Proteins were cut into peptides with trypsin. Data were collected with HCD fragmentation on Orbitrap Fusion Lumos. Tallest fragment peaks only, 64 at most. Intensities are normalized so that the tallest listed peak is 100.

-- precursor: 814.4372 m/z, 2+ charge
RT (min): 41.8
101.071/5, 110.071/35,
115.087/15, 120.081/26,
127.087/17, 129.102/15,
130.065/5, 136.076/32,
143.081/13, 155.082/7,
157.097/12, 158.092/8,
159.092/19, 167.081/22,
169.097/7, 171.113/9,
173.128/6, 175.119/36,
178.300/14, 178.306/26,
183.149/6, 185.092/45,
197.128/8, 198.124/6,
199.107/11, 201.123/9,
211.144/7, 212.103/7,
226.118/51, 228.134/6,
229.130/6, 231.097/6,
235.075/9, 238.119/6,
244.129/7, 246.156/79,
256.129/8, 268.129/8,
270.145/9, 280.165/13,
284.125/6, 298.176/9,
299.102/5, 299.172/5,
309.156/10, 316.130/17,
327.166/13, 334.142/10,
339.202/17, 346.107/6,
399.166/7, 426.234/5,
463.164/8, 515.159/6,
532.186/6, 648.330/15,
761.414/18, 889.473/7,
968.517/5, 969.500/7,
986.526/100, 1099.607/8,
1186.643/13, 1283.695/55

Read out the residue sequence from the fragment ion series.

Precursor m/z 814.4372, charge 2+, neutral mass 1626.860 Da.

y series from the C-terminal end, starting value H2O + H+ (19.018):
y1 175.119: +156.101 = R
y2 246.156: +71.037 = A
y(n) 648.330: +402.174 = residues not identified by this step
y(n) 761.414: +113.084 = L/I
y(n) 889.473: +128.059 = Q
y(n) 986.526: +97.053 = P
y(n) 1099.607: +113.081 = L/I
y(n) 1186.643: +87.036 = S
y(n) 1283.695: +97.052 = P
What is left from the last y ion to MH+: 344.17 = residues not identified by this step

b ladder from the N-terminus, baseline proton = 1.007:
b2 143.081: +142.074 = perhaps A + A
b3 244.129: +101.048 = T

Given the precursor mass, the b ion at 244.129 and the y ion at 1283.695 break bonds that are 101.05 apart: T

Sequence with mass gaps: <gap 142.074>TTPSLPQL<gap 402.174>AR. L is written for L/I.

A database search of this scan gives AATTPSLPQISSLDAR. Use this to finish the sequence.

Gap 142.074 -> AA (142.074)
Gap 402.174 -> SSLD (402.175)
The peptide's calculated mass is 1626.858 Da.

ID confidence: 0.99
Ions assigned:
  986.526 y9
  246.156 y2
  1283.695 y12
  226.118 b3-H2O
  185.092 PS internal
  175.119 y1
  167.081 PS-H2O internal
  761.414 y7
  339.202 LPQ internal
  115.087 a2
  648.330 y6
  143.081 b2
  1186.643 y11
  327.166 b4-H2O
  280.165 PSL-H2O internal
  157.097 PS-CO internal
  199.107 TP internal
  201.123 SL internal
  298.176 PSL internal
  171.113 TP-CO internal
  158.092 y1-NH3
  1099.607 y10
  889.473 y8
  211.144 LP internal
  969.500 y9-NH3
  244.129 b3
  183.149 LP-CO internal
  173.128 SL-CO internal
  229.130 y2-NH3
  426.234 SLPQ internal
  968.517 y9-H2O
  101.071 imm. Q